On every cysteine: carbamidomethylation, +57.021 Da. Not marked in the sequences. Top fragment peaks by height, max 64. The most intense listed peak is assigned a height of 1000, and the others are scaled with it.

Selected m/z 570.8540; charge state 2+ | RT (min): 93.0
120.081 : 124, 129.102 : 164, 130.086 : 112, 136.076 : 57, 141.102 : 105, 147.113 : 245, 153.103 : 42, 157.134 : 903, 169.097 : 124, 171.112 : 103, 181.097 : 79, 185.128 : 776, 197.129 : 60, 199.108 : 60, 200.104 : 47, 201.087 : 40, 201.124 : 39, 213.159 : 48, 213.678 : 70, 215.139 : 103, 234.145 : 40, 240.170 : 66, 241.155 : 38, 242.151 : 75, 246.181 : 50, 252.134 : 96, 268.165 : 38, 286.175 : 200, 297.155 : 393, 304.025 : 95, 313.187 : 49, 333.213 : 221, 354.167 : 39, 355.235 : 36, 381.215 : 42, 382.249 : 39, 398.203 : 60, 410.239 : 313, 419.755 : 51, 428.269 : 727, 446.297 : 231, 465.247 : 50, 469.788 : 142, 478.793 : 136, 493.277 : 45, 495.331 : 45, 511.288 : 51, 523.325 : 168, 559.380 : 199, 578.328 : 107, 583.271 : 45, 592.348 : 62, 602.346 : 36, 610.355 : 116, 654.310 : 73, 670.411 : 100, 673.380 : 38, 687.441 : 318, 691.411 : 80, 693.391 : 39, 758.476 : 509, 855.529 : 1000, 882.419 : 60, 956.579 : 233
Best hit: ALTPAQILSVK - confident
Modified residues: none
Monoisotopic mass: 1139.6914 Da
Explained intensity: 84%
Backbone bonds with an ion: 9 of 10
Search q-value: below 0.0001
Species: Helicobacter cinaedi
Interpreted peaks:
  855.53 y8
  157.13 a2
  185.13 b2
  428.27 y8^2
  758.48 y7
  297.16 internal PAQ
  687.44 y6
  410.24 internal PAQI
  147.11 y1
  956.58 y9
  446.30 y4
  333.21 y3
  286.18 b3
  559.38 y5
  523.33 internal PAQIL
  129.10 y1-H2O
  469.79 y9-H2O^2
  478.79 y9^2
  169.10 internal PA
  610.36 internal PAQILS
  130.09 y1-NH3
  141.10 internal PA-CO
  215.14 internal LT
  171.11 internal TP-CO
  670.41 y6-NH3
  181.10 internal TP-H2O
  242.15 internal QI
  398.20 internal TPAQ
  199.11 internal TP
  197.13 internal LT-H2O
  419.76 y8-NH3^2
  246.18 y2
  313.19 internal AQI
  200.10 internal AQ
  201.12 internal LS
  268.17 b3-H2O
  355.24 internal QIL

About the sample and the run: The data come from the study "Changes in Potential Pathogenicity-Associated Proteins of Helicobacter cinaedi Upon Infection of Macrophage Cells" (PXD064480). Sample origin: Helicobacter cinaedi CCUG 18818 = ATCC BAA-847. Experimental condition: strain: ATCC BAA-847. The proteins underwent trypsin digestion. The measurements were made on Q Exactive HF.